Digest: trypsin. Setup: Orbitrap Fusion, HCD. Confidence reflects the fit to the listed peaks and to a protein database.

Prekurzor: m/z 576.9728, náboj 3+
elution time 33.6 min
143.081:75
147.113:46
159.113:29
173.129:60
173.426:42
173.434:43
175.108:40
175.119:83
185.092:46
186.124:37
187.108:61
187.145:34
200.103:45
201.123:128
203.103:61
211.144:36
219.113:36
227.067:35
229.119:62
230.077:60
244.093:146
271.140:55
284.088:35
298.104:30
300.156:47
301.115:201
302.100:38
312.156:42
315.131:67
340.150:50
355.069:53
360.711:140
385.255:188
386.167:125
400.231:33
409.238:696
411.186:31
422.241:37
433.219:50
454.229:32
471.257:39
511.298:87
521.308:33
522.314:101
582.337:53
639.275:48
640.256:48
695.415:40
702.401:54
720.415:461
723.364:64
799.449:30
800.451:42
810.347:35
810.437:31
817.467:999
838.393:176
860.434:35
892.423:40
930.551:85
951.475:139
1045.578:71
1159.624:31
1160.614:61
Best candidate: AQDIANADLPPTHPIR
Estimated confidence: 0.99
Modifications: none
Theoretical neutral mass: 1727.8955 Da
Cleavages seen: 9 of 15
Observed mass: 1727.897 Da
Peptide ends: one end was not made by the enzyme
Peak labels: {"817.467": "y7", "409.238": "y7^2", "720.415": "y6", "301.115": "int(NAD)", "385.255": "y3", "244.093": "int(QD)", "360.711": "y6^2", "201.123": "int(DI-28)", "522.314": "y4", "930.551": "y8", "175.119": "y1", "1045.578": "y9", "315.131": "b3", "229.119": "int(DI)", "702.401": "y6-18", "433.219": "int(PPTH)", "300.156": "int(DIA)", "200.103": "b2", "211.144": "int(LP)", "400.231": "y7-18^2", "411.186": "b4-17", "799.449": "y7-18", "298.104": "b3-17"}